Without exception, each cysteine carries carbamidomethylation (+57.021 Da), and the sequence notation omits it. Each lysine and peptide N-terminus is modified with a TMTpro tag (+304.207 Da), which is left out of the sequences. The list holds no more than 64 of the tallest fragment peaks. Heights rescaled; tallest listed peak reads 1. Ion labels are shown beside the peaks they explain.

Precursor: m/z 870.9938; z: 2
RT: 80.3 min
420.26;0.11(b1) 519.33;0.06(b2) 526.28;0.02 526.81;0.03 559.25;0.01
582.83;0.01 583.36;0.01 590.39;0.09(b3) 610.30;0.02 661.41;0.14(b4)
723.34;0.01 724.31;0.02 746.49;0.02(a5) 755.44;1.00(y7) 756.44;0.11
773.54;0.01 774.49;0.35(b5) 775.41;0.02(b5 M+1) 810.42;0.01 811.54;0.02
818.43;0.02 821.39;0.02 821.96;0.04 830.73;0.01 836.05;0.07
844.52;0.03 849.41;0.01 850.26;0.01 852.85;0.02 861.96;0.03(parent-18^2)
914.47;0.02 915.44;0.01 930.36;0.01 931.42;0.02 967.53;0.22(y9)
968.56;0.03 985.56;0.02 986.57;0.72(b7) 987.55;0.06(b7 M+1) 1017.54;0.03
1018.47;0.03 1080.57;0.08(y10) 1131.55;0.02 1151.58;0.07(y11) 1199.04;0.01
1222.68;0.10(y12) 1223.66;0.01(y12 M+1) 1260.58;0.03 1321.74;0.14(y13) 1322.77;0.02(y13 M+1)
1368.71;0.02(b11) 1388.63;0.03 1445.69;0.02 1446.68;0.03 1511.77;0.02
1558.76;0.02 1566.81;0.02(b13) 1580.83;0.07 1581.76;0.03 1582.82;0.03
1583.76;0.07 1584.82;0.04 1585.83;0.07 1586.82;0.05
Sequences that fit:
  DVAALPDPVGEVVR | 99%
Elemental formula: C71[13C]7H130N18[15N]2O24
Theoretical neutral mass: 1739.9742 Da
Error: -0.7 ppm
Matched intensity: 72%
Bonds covered: 8 of 13
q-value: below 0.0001
Protein: Gamma-glutamyl phosphate reductase (proA, A0A291Q8B3)
Position in protein: 96-109
Species: Streptomyces formicae

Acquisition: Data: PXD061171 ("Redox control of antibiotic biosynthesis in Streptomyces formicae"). Origin (species): Streptomyces formicae. Sample conditions: material: whole-cell biomass; medium: SFM agar; time: 5 days growth. The digestion used trypsin. Instrument: Orbitrap Eclipse; fragmentation: CID. Low-resolution MS/MS; allow 0.5 m/z on fragment masses.